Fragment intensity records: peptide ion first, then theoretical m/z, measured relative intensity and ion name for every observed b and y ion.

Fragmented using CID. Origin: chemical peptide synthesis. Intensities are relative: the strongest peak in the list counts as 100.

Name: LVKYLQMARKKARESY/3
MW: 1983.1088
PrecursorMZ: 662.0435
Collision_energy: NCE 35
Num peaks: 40
213.160 1 b2
269.113 1 y2
309.205 1 b5^2
313.151 1 y5^2
341.255 1 b3
373.234 1 b6^2
377.198 1 y6^2
398.156 1 y3
438.754 1 b7^2
441.246 1 y7^2
474.273 1 b8^2
504.318 5 b4
519.296 2 y8^2
552.323 1 b9^2
554.257 2 y4
554.815 2 y9^2
616.371 4 b10^2
617.402 2 b5
620.335 4 y10^2
625.294 5 y5
680.418 3 b11^2
684.364 10 y11^2
715.937 1 b12^2
740.906 22 y12^2
745.461 1 b6
753.389 3 y6
793.987 1 b13^2
822.438 100 y13^2
858.509 1 b14^2
876.501 1 b7
881.484 2 y7
886.485 98 y14^2
902.025 3 b15^2
936.020 3 y15^2
947.538 1 b8
1037.585 1 y8
1103.639 1 b9
1231.734 1 b10
1239.663 1 y10
1359.829 1 b11

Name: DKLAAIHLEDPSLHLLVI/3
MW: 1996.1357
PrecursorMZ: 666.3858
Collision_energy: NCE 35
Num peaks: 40
214.629 1 b4^2
231.170 6 y2
244.129 11 b2
250.147 1 b5^2
344.254 6 y3
354.244 1 y6^2
357.213 12 b3
375.219 11 b7^2
428.250 6 b4
431.761 4 b8^2
446.287 5 y8^2
457.338 5 y4
496.282 16 b9^2
499.287 9 b5
503.800 5 y9^2
553.796 69 b10^2
594.397 15 y5
602.322 15 b11^2
612.372 16 b6
693.393 14 y12^2
702.380 9 b13^2
707.481 5 y6
749.430 9 b7
770.910 12 b14^2
785.454 5 y14^2
794.513 4 y7
820.972 40 y15^2
827.452 33 b15^2
862.515 11 b8
877.514 100 y16^2
891.566 22 y8
933.528 67 b17^2
941.562 7 y17^2
991.557 3 b9
1006.593 9 y9
1106.584 7 b10
1135.636 6 y10
1203.637 1 b11
1248.720 3 y11
1403.753 1 b13

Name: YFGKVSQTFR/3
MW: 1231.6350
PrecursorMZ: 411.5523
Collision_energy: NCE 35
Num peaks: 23
175.119 1 y1
212.121 1 y3^2
248.631 1 b4^2
276.150 1 y4^2
298.166 2 b5^2
311.139 16 b2
319.666 1 y5^2
322.187 2 y2
368.160 1 b3
369.201 2 y6^2
405.711 11 b7^2
423.235 4 y3
456.235 1 b8^2
461.759 100 y8^2
496.255 1 b4
529.769 1 b9^2
535.293 33 y9^2
551.294 2 y4
595.324 1 b5
638.326 1 y5
682.356 1 b6
737.394 2 y6
810.414 1 b7

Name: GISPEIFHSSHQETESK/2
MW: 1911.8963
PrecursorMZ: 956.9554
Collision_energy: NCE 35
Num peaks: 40
355.198 1 b4
363.187 2 y3
441.229 1 b8^2
464.235 8 y4
473.217 1 y8^2
484.240 3 b5
528.261 1 b10^2
585.263 2 y10^2
593.278 6 y5
597.324 5 b6
658.797 3 y11^2
715.339 14 y12^2
721.336 9 y6
725.341 4 b13^2
744.393 5 b7
775.865 2 b14^2
779.860 1 y13^2
828.387 100 y14^2
840.387 20 b15^2
858.395 9 y7
871.903 54 y15^2
881.452 31 b8
883.903 20 b16^2
928.445 2 y16^2
945.427 12 y8
968.484 3 b9
1032.459 31 y9
1055.516 5 b10
1169.518 33 y10
1192.575 11 b11
1316.587 30 y11
1320.633 9 b12
1429.671 8 y12
1449.676 11 b13
1550.723 3 b14
1558.713 1 y13
1655.766 3 y14
1679.766 8 b15
1742.798 1 y15
1766.798 1 b16

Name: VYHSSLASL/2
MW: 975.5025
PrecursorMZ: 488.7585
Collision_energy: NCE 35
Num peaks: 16
219.134 57 y2
244.119 1 b4^2
263.139 1 b2
290.171 8 y3
357.693 1 y7^2
379.695 2 b7^2
400.198 11 b3
403.255 1 y4
423.211 35 b8^2
574.262 2 b5
577.319 3 y6
687.346 21 b6
714.378 3 y7
758.383 100 b7
845.415 52 b8
877.441 1 y8

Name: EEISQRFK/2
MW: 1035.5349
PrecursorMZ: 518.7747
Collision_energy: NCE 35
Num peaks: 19
147.113 1 y1
259.092 33 b2
289.674 2 y4^2
294.181 10 y2
333.190 17 y5^2
372.177 7 b3
372.188 7 b6^2
389.732 89 y6^2
445.722 16 b7^2
450.282 18 y3
454.253 28 y7^2
459.209 2 b4
578.341 24 y4
587.267 1 b5
665.373 100 y5
743.368 14 b6
778.457 52 y6
890.437 24 b7
907.500 1 y7

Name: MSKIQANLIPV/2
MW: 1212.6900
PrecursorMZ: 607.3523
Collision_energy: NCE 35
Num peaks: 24
215.139 39 y2
219.080 1 b2
294.662 1 b5^2
328.223 2 y3
330.181 1 b6^2
347.175 1 b3
387.202 1 b7^2
441.307 1 y4
443.744 1 b8^2
460.259 1 b4
498.316 1 y9^2
500.286 5 b9^2
548.813 3 b10^2
555.350 1 y5
588.317 3 b5
626.387 1 y6
659.354 2 b6
754.446 1 y7
773.397 1 b7
867.530 1 y8
886.482 4 b8
995.625 1 y9
999.566 100 b9
1082.657 1 y10

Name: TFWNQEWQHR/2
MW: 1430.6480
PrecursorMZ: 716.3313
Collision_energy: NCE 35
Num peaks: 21
249.123 3 b2
312.178 13 y2
378.183 1 y5^2
435.203 4 b3
440.236 20 y3
442.212 2 y6^2
499.234 8 y7^2
549.246 4 b4
592.273 100 y8^2
626.316 34 y4
629.275 2 b9^2
665.807 14 y9^2
677.304 7 b5
755.358 27 y5
806.347 7 b6
883.417 21 y6
992.426 4 b7
997.460 31 y7
1120.485 3 b8
1183.539 15 y8
1257.544 9 b9

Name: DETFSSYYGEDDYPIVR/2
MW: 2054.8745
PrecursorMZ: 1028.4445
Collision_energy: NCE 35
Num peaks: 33
346.124 2 b3
387.271 1 y3
484.324 61 y4
493.193 2 b4
503.746 1 y8^2
580.225 4 b5
647.388 22 y5
667.257 3 b6
695.320 1 y11^2
738.836 1 y12^2
762.414 12 y6
782.352 1 y13^2
830.320 10 b7
855.886 13 y14^2
877.441 32 y7
906.410 13 y15^2
993.384 26 b8
1006.484 18 y8
1050.405 4 b9
1063.505 100 y9
1179.448 11 b10
1226.569 88 y10
1294.475 6 b11
1389.632 33 y11
1409.502 14 b12
1476.664 27 y12
1563.696 24 y13
1572.565 49 b13
1669.618 1 b14
1710.765 3 y14
1782.702 6 b15
1811.812 1 y15
1881.770 14 b16

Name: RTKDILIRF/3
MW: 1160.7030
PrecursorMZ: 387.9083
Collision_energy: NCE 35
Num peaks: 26
166.086 7 y1
193.629 1 b3^2
218.139 1 y3^2
251.143 43 b4^2
258.156 7 b2
274.681 12 y4^2
307.685 54 b5^2
322.187 10 y2
331.223 5 y5^2
364.227 16 b6^2
386.251 1 b3
388.737 1 y6^2
420.769 1 b7^2
435.271 100 y3
452.784 1 y7^2
498.819 13 b8^2
501.278 43 b4
503.308 2 y8^2
548.355 96 y4
614.362 12 b5
661.440 19 y5
727.446 1 b6
776.466 4 y6
840.530 1 b7
904.561 1 y7
1005.609 1 y8